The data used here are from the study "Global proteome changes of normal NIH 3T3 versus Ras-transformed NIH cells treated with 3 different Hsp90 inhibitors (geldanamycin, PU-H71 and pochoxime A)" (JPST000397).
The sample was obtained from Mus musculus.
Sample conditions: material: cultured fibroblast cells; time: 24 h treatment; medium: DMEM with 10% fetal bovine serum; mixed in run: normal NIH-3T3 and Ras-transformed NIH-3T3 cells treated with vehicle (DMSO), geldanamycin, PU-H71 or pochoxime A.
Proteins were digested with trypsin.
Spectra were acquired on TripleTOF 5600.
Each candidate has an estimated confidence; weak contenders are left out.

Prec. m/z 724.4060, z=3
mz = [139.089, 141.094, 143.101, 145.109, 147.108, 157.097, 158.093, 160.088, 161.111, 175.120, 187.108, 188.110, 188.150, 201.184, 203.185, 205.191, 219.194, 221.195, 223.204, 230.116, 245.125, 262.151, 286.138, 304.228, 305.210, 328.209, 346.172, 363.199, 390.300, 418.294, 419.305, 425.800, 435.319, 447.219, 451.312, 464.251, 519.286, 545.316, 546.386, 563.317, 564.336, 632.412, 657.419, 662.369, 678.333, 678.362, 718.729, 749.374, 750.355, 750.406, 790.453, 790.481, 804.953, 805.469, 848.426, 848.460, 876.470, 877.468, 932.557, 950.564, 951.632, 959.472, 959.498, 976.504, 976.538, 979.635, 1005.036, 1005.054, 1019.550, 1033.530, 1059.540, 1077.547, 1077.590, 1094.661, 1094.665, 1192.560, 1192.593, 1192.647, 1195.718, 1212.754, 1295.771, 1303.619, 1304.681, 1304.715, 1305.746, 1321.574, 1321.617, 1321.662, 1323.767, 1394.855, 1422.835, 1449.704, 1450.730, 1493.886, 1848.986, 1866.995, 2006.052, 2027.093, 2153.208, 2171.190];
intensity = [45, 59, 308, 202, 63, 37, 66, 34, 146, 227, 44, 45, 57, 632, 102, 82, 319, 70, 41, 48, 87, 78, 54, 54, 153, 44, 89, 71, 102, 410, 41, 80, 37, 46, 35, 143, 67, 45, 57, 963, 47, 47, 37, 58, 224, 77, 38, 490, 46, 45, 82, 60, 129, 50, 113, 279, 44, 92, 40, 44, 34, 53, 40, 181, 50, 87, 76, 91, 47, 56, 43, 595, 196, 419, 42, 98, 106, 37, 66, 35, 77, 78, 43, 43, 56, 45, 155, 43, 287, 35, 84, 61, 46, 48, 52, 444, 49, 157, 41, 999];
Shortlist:
* (+304.21)-LK(+304.21)EDTQVADVTTSR (99%)
Modified residues: an iTRAQ 8-plex tag on the N-terminus and an iTRAQ 8-plex tag on K2
Chemical formula: C78[13C]14H159N25[15N]2O32
Monoisotopic mass: 2170.2055 Da
Precursor mass error: -4.3 ppm
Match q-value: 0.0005
Protein's organism: Mus musculus
Precursor neutral mass: 2170.196 Da
Matched peaks: 175.120 y1, 262.151 y2, 363.199 y3, 464.251 y4, 563.317 y5, 678.333 y6, 749.374 y7, 848.460 y8, 976.504 y9, 1077.547 y10, 1192.593 y11, 1321.617 y12, 877.468 y13²⁺, 418.294 b1, 425.800 b2²⁺, 979.635 b3, 1094.665 b4, 1195.718 b5, 1323.767 b6, 1422.835 b7, 1493.886 b8, 804.953 b9²⁺, 158.093 y1-NH3, 245.125 y2-NH3, 346.172 y3-NH3, 447.219 y4-NH3, 959.472 y9-NH3, 1059.540 y10-H2O, 1303.619 y12-H2O, 1305.746 b6-H2O, 390.300 a1, 951.632 a3, 1295.771 a6, 718.729 precursor-NH3³⁺, 286.138 VAD internal, 305.210 cleaved tag